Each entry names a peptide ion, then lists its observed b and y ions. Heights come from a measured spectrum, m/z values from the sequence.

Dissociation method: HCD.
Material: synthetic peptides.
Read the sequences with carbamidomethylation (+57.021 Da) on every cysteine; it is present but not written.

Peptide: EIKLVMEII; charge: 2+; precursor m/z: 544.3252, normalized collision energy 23
132.10 72 y1
243.13 6 b2
245.19 34 y2
374.23 4 y3
422.24 11 b7²⁺
478.78 12 b8²⁺
505.27 7 y4
583.38 9 b5
714.42 23 b6
843.46 100 b7
845.52 9 y7
956.55 48 b8

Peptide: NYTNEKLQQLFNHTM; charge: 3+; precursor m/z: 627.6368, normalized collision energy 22
150.06 5 y1
278.11 22 b2
379.16 3 b3
502.21 4 y4
560.28 4 b9²⁺
616.82 4 b10²⁺
630.33 3 y10²⁺
649.28 10 y5
694.85 7 y11²⁺
751.87 23 y12²⁺
762.36 6 y6
802.40 100 y13²⁺
883.93 7 y14²⁺
890.42 4 y7
991.48 4 b8

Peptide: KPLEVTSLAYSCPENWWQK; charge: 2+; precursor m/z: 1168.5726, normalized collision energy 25
226.15 21 b2
275.17 38 y2
339.24 15 b3
461.25 56 y3
567.35 64 b5
647.33 43 y4
668.40 27 b6
755.43 24 b7
761.37 24 y5
868.51 100 b8
939.55 74 b9
987.47 61 y7
1102.61 37 b10
1147.50 47 y8
1234.53 46 y9
1349.68 36 b12
1397.59 26 y10
1468.63 52 y11
1575.77 19 b14
1668.75 18 y13
1769.80 22 y14

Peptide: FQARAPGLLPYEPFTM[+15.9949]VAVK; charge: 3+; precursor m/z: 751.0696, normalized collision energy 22
147.11 3 y1
246.18 1 y2
276.13 2 b2
317.22 2 y3
347.17 1 b3
406.22 1 y7²⁺
416.29 1 y4
421.24 10 b8²⁺
454.75 24 y8²⁺
477.78 27 b9²⁺
519.27 3 y9²⁺
526.31 12 b10²⁺
563.32 1 y5
574.31 2 b5
600.80 1 y10²⁺
607.84 6 b11²⁺
649.33 100 y11²⁺
664.37 2 y6
671.36 1 b6
672.36 19 b12²⁺
705.87 6 y12²⁺
720.89 1 b13²⁺
728.38 1 b7
794.42 1 b14²⁺
811.44 2 y7
839.45 1 y15²⁺
841.47 17 b8
908.49 35 y8
954.55 60 b9
968.00 1 b17²⁺
988.54 1 y18²⁺
1003.51 1 b18²⁺
1037.53 6 y9
1053.05 1 b19²⁺
1200.60 3 y10
1214.67 2 b11
1297.65 14 y11
1343.71 5 b12

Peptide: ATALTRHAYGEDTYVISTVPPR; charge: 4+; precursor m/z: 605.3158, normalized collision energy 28
173.09 3 b2
175.12 12 y1
185.12 7 y3²⁺
369.22 76 y3
468.29 20 y4
550.60 4 b15³⁺
569.34 28 y5
586.30 9 b11²⁺
588.30 18 b16³⁺
617.31 5 b17³⁺
643.81 12 b12²⁺
656.37 64 y6
694.33 48 b13²⁺
769.46 16 y7
775.87 82 b14²⁺
825.40 100 b15²⁺
881.94 11 b16²⁺

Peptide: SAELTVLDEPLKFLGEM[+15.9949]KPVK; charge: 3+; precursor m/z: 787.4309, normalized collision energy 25
147.11 3 y1
159.08 33 b2
288.12 62 b3
343.23 4 y3
374.21 2 y6²⁺
401.20 22 b4
402.72 1 y7²⁺
459.26 2 y8²⁺
502.25 18 b5
532.79 2 y9²⁺
596.84 2 y10²⁺
601.32 8 b6
618.36 2 y5
648.86 2 b12²⁺
701.91 11 y12²⁺
714.40 4 b7
722.39 3 b13²⁺
747.41 2 y6
766.43 22 y13²⁺
804.43 18 y7
823.94 38 y14²⁺
880.49 73 y15²⁺
917.51 4 y8
930.02 60 y16²⁺
980.54 100 y17²⁺
1037.09 35 y18²⁺
1064.58 3 y9
1101.61 19 y19²⁺
1107.59 2 b20²⁺
1443.77 2 b13

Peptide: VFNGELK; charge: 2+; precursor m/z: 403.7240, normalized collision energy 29
147.11 43 y1
247.14 14 b2
260.20 46 y2
354.19 1 y6²⁺
389.24 3 y3
446.26 27 y4
560.30 100 y5
707.37 99 y6

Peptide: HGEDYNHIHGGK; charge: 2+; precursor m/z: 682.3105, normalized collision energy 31
195.09 65 b2
261.16 59 y3
398.21 100 y4
427.16 21 b7²⁺
613.78 33 y11²⁺
716.26 32 b6
762.40 23 y7
853.32 32 b7
925.46 26 y8
966.41 74 b8
1103.47 35 b9
1169.53 23 y10
1226.55 54 y11

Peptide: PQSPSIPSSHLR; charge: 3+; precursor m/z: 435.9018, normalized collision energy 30
175.12 11 y1
213.13 3 y3²⁺
226.12 33 b2
256.65 4 y4²⁺
288.20 5 y2
300.17 4 y5²⁺
313.15 30 b3
348.69 47 y6²⁺
405.24 1 y7²⁺
410.20 3 b4
425.26 8 y3
497.24 30 b5
512.29 23 y4
540.79 1 y10²⁺
599.33 40 y5
610.32 9 b6
696.38 100 y6
809.46 1 y7
896.49 4 y8
993.55 1 y9